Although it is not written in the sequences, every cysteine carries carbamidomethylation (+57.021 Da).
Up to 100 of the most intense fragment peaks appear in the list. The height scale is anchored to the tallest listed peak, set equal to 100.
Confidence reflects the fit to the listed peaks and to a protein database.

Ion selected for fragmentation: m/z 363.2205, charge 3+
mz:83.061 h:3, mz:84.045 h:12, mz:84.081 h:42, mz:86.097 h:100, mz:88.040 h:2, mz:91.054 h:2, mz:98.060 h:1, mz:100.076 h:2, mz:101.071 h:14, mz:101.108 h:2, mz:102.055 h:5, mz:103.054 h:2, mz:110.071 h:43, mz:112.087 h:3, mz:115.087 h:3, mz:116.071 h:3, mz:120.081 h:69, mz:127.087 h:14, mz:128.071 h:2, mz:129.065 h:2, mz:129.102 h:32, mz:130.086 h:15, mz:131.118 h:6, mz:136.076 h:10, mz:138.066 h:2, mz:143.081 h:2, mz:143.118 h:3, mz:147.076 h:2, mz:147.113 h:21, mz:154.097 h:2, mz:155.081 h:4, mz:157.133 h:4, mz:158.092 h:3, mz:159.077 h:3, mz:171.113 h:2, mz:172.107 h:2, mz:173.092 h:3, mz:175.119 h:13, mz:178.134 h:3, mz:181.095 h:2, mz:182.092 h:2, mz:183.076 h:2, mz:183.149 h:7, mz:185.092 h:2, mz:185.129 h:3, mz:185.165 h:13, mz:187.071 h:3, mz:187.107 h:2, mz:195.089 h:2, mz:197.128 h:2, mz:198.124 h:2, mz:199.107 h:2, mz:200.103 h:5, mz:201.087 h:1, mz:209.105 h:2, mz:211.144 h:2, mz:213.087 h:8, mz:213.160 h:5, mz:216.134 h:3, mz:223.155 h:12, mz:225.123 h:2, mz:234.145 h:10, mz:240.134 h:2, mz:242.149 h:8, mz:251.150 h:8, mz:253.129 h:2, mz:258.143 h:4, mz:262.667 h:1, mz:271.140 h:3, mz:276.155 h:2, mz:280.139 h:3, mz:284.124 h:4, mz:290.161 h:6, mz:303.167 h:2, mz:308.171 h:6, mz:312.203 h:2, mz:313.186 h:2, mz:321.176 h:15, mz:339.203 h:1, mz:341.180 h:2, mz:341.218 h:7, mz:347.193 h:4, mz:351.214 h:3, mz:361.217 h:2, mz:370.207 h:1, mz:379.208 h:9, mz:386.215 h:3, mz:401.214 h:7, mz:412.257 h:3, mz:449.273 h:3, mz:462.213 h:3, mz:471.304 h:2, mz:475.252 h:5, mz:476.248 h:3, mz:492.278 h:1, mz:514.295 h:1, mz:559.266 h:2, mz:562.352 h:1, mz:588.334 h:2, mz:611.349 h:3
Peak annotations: no ion series assigned
Putative IDs: none found
Neutral mass: 1086.640 Da

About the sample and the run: Peptides were generated by digestion with trypsin. Fragmentation type: HCD.